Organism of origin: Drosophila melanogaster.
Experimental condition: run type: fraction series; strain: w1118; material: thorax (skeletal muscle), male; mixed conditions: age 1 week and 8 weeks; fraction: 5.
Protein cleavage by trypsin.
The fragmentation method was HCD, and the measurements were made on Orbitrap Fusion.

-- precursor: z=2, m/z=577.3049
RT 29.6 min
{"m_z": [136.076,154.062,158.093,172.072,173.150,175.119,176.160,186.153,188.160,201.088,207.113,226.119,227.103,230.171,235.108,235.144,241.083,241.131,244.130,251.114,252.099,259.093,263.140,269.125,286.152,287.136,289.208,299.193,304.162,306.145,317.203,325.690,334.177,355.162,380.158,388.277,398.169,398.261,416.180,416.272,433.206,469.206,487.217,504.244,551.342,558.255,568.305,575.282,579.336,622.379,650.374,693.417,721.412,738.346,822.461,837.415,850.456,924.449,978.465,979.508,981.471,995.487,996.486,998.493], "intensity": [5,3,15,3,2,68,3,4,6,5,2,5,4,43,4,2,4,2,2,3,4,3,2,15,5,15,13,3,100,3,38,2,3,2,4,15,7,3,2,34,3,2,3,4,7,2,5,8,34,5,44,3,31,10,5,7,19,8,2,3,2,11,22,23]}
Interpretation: [+229.1629]-SVYAAEER, almost certain, 99%
Monoisotopic mass: 1152.5978 Da | Precursor mass error: -2.2 ppm | Explained intensity: 80% | Cleavages seen: 7 of 7 | Observed mass: 1152.595 Da | Order not fixed by the main ion series: none
Peak assignments: 175.119: y1; 304.162: y2; 433.206: y3; 504.244: y4; 575.282: y5; 738.346: y6; 837.415: y7; 317.203: b1; 416.272: b2; 579.336: b3; 650.374: b4; 721.412: b5; 850.456: b6; 979.508: b7; 158.093: y1-NH3; 286.152: y2-H2O; 287.136: y2-NH3; 416.180: y3-NH3; 487.217: y4-NH3; 558.255: y5-NH3; 398.261: b2-H2O; 289.208: a1; 388.277: a2; 551.342: a3; 622.379: a4; 693.417: a5; 822.461: a6; 568.305: parent-H2O²⁺; 201.088: AE internal; 207.113: YA-CO internal; 235.108: YA internal; 235.144: VY-CO internal; 241.083: EE-H2O internal; 259.093: EE internal; 263.140: VY internal; 306.145: YAA internal; 334.177: VYA internal; 136.076: imm Y; 230.171: whole tag